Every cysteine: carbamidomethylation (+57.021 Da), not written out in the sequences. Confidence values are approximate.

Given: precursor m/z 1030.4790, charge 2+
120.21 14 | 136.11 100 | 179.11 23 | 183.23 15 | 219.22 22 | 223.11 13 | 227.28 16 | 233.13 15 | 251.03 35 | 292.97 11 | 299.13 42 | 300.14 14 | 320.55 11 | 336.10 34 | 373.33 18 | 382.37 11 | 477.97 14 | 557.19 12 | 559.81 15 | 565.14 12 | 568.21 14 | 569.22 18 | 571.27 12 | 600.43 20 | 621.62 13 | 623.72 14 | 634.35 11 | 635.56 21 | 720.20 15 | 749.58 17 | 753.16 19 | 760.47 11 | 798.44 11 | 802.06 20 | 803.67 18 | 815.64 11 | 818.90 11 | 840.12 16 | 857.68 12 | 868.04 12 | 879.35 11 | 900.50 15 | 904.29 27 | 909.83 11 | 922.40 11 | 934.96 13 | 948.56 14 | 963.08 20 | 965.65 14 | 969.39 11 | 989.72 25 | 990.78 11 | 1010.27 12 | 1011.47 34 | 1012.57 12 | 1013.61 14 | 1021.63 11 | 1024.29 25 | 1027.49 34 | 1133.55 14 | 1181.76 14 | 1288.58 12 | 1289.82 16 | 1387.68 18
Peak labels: nothing assigned
Sequence: no reliable match

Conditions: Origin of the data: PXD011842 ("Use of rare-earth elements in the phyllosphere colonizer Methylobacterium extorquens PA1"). Origin (species): Methylorubrum extorquens PA1. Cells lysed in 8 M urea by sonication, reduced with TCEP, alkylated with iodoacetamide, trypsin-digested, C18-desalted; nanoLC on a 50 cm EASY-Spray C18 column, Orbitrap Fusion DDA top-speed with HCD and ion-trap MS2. Experimental condition: strain: PA1; material: bacterial cells. Digestion enzyme: trypsin. Setup: Orbitrap Fusion, HCD. Fragment masses are of low resolution, good to about 0.5 m/z.